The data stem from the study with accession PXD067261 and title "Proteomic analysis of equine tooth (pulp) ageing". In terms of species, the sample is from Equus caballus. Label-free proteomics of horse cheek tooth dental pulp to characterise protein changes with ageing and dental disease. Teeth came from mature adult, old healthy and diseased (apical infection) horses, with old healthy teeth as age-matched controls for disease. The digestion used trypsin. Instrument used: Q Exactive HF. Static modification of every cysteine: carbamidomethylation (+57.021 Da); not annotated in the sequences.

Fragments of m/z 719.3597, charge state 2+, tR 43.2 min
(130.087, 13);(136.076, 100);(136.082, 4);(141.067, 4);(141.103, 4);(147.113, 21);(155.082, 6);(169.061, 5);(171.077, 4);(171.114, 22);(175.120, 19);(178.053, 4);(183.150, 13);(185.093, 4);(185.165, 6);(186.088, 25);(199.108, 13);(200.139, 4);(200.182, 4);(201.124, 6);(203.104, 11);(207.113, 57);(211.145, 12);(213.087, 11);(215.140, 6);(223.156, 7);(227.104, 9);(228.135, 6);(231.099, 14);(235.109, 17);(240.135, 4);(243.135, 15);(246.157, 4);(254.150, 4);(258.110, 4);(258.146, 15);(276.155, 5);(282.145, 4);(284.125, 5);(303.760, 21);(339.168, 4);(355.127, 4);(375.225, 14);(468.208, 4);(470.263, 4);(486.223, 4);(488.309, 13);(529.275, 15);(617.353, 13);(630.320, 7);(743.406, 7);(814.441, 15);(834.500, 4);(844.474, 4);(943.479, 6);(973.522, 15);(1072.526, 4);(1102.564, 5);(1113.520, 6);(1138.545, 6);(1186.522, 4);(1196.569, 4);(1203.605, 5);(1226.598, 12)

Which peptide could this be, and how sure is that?
AYTEENLELVEK [99%]

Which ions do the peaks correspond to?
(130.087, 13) y1-NH3;(136.076, 100) imm(Y);(136.082, 4) ?;(141.067, 4) ?;(141.103, 4) ?;(147.113, 21) y1;(155.082, 6) ?;(169.061, 5) ?;(171.077, 4) ?;(171.114, 22) ?;(175.120, 19) ?;(178.053, 4) ?;(183.150, 13) ?;(185.093, 4) ?;(185.165, 6) ?;(186.088, 25) ?;(199.108, 13) ?;(200.139, 4) int NL-CO;(200.182, 4) ?;(201.124, 6) ?;(203.104, 11) int TE-CO;(207.113, 57) a2;(211.145, 12) ?;(213.087, 11) int TE-H2O;(215.140, 6) int LE-CO;(223.156, 7) ?;(227.104, 9) ?;(228.135, 6) int NL;(231.099, 14) int TE;(235.109, 17) b2;(240.135, 4) ?;(243.135, 15) int LE;(246.157, 4) ?;(254.150, 4) ?;(258.110, 4) ?;(258.146, 15) y2-H2O;(276.155, 5) y2;(282.145, 4) ?;(284.125, 5) ?;(303.760, 21) ?;(339.168, 4) ?;(355.127, 4) ?;(375.225, 14) y3;(468.208, 4) ?;(470.263, 4) int NLEL;(486.223, 4) int EENL;(488.309, 13) y4;(529.275, 15) ?;(617.353, 13) y5;(630.320, 7) ?;(743.406, 7) ?;(814.441, 15) ?;(834.500, 4) ?;(844.474, 4) y7;(943.479, 6) ?;(973.522, 15) y8;(1072.526, 4) ?;(1102.564, 5) y9;(1113.520, 6) ?;(1138.545, 6) ?;(1186.522, 4) ?;(1196.569, 4) ?;(1203.605, 5) y10;(1226.598, 12) ?

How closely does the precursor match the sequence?
Error +0.9 ppm vs. calculated m/z 719.3590.

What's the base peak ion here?
The peak at m/z 136.076 is imm(Y): the immonium ion of tyrosine.

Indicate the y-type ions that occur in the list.
y1, y2, y3, y4, y5, y7, y8, y9 and y10.

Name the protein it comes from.
C-1-tetrahydrofolate synthase, cytoplasmic (MTHFD1, A0A9L0SVF2), residues 722 to 733.